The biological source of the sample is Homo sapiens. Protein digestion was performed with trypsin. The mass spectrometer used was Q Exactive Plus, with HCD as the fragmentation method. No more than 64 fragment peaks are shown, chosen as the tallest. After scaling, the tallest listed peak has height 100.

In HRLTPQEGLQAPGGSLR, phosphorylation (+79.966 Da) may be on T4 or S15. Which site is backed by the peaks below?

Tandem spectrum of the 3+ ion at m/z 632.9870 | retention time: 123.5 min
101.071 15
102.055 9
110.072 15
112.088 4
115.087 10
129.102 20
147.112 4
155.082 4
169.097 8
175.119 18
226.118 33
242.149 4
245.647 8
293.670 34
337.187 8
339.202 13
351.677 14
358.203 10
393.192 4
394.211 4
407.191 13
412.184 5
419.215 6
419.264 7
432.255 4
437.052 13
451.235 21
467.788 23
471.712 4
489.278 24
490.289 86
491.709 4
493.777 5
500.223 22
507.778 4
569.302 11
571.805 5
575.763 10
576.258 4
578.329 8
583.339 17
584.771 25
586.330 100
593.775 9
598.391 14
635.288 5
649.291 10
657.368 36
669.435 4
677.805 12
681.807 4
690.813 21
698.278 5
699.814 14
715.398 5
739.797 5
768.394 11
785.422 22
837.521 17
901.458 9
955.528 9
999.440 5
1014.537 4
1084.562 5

Assigned site T4: HRLT[Phospho]PQEGLQAPGGSLR. y6++ at 293.670, y6 at 586.330 and y7 at 657.368 can be matched with the modification on T4, but not with it on S15.

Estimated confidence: 0.99
Marked peaks:
101.071,Imm-Q
102.055,Imm-E
110.072,Imm-H
112.088,Imm-R-NH3
155.082,internal PG
169.097,internal AP
175.119,y1
226.118,internal PQ
242.149,internal LQ
245.647,b4-H3PO4++
293.670,y6++
407.191,b6++
412.184,internal PQEG
432.255,y4
451.235,b8-H3PO4++
471.712,b7++
489.278,y5
490.289,b4-H3PO4
491.709,b8-NH3++
500.223,b8++
507.778,b9-H3PO4++
569.302,y6-NH3
571.805,b10-H3PO4++
586.330,y6
657.368,y7
715.398,b6-H3PO4
768.394,y8-NH3
785.422,y8
901.458,b8-H3PO4
955.528,y10
999.440,b8